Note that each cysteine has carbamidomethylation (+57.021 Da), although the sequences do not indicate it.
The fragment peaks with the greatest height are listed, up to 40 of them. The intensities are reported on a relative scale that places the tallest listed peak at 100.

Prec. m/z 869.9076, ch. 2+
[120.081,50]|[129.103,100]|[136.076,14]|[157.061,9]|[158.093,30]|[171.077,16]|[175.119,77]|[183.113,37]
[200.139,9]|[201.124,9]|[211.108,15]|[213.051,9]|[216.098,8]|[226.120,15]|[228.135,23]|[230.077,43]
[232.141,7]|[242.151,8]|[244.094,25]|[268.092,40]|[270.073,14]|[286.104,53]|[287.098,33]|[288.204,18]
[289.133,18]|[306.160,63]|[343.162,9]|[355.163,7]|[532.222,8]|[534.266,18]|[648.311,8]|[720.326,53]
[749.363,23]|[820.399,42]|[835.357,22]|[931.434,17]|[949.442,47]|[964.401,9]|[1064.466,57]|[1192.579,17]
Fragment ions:
- 120.08: imm(F)
- 158.09: y1-NH3
- 175.12: y1
- 183.11: int. TV-H2O
- 200.14: a2
- 201.12: int. TV
- 211.11: b2-NH3
- 216.10: int. NE-CO
- 228.14: b2
- 230.08: int. ND
- 244.09: int. NE
- 287.10: int. NDG
- 289.13: y2-NH3
- 306.16: y2
- 343.16: b3
- 532.22: y4-NH3
- 648.31: y5
- 749.36: y6
- 820.40: y7
- 931.43: y8-H2O
- 949.44: y8
- 1064.47: y9
Sequence: LNDGFKDEATVNEMR - near certain, 99%
Modified residues: none
Molecular formula: C72H115N21O27S
Error: +0.8 ppm
Intensity explained: 60%
From protein: Solute carrier family 12 member 3 (SLC12A3, P55017)
Measured neutral mass: 1737.801 Da
Residues the ladder does not order: L1-N2, G4-K6, V11-E13

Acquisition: The sample comes from Homo sapiens. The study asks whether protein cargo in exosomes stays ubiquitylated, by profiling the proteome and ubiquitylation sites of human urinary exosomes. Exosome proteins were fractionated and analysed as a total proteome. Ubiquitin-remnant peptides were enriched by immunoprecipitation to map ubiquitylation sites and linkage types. The sample: material: urinary exosomes. Digestion enzyme: trypsin. Fragmentation | HCD.